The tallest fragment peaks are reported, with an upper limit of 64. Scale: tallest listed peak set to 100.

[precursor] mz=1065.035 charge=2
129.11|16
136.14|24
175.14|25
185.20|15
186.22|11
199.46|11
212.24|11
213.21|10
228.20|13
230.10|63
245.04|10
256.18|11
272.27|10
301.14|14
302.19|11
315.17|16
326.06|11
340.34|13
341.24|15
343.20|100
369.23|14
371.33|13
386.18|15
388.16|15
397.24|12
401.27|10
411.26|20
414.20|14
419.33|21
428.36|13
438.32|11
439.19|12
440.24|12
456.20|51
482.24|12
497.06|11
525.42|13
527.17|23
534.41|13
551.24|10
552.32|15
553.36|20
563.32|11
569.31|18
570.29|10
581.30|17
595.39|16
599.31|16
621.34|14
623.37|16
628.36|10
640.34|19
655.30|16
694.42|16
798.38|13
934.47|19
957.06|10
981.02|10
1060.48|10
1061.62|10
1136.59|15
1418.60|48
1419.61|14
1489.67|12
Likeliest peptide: DNLLLAAPNASDEALSDMLR
Confidence: 0.99
Alternatives: n/a
Modified residues: none
Molecular formula: C89H149N25O33S
Monoisotopic mass: 2128.0470 Da
Matched intensity: 50%
Bond coverage: 12 of 19
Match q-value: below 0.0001
Precursor neutral mass: 2128.055 Da
Stretches of unproven order: D1-N2, P8-A10, S11-D12, E13-L15, M18-L19
Marked peaks:
mz,ion
175.14,y1
230.10,b2
315.17,a3
326.06,b3-NH3
343.20,b3
401.27,y3-H2O
419.33,y3
438.32,b4-H2O
439.19,b4-NH3
456.20,b4
534.41,y4
551.24,b5-H2O
552.32,b5-NH3
569.31,b5
621.34,y5
623.37,b6-NH3
640.34,b6
694.42,b7-NH3
934.47,y8
1136.59,y10
1418.60,y13
1419.61,y13 isotope
1489.67,y14

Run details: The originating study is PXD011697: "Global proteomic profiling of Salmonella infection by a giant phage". Taxon: Salmonella phage SPN3US. Recorded for this sample: material: cells; medium: M9CA medium with glucose. Enzymatic digestion was performed using trypsin. Tandem mass spectra were obtained on Orbitrap Fusion Lumos. Expect fragment mass errors of up to 0.5 m/z.